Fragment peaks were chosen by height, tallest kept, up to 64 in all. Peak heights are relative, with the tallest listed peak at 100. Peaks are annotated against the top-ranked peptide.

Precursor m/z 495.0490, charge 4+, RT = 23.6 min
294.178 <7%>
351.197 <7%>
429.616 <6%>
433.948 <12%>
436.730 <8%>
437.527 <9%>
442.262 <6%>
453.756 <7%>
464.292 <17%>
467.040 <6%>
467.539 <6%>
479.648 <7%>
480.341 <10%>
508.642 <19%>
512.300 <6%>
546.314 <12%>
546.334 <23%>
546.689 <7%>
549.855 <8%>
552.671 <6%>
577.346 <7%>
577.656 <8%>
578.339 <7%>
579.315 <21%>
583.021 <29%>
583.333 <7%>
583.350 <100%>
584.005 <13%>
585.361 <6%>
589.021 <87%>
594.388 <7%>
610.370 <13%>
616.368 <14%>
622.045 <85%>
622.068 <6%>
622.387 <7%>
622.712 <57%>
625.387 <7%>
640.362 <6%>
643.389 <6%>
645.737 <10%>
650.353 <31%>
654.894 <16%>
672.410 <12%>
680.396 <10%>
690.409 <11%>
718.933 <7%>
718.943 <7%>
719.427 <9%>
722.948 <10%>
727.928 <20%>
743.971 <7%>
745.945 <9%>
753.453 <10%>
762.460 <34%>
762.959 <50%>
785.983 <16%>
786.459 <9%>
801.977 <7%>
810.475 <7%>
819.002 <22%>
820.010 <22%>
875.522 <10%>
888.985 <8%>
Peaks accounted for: {"464.292": "y4", "579.315": "y5", "650.353": "y6", "654.894": "y11(2+)", "718.943": "y12(2+)", "762.460": "y13(2+)", "508.642": "y13(3+)", "819.002": "y14(2+)", "546.334": "y14(3+)", "589.021": "y15(3+)", "622.045": "y16(3+)", "753.453": "y13-H2O(2+)", "762.959": "y13(2+) 13C"}
Putative peptide: (ac)-AVQISKKRKFVADGIFK, firm
Modified residues: acetylation on the N-terminus | Molecular formula: C92H153N25O23 | Monoisotopic mass: 1976.1571 Da | Precursor error: +4.9 ppm | Matched intensity: 41% | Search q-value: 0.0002 | Precursor neutral mass: 1976.167 Da

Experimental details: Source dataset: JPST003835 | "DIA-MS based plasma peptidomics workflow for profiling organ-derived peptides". Material from Mus musculus was analysed. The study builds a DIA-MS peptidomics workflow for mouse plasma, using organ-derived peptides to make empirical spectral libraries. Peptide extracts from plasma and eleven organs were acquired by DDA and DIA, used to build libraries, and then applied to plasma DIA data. Sample conditions: material: liver; extract: endogenous peptide extract. Protease treatment was omitted before the peptides were measured. MS used: timsTOF HT.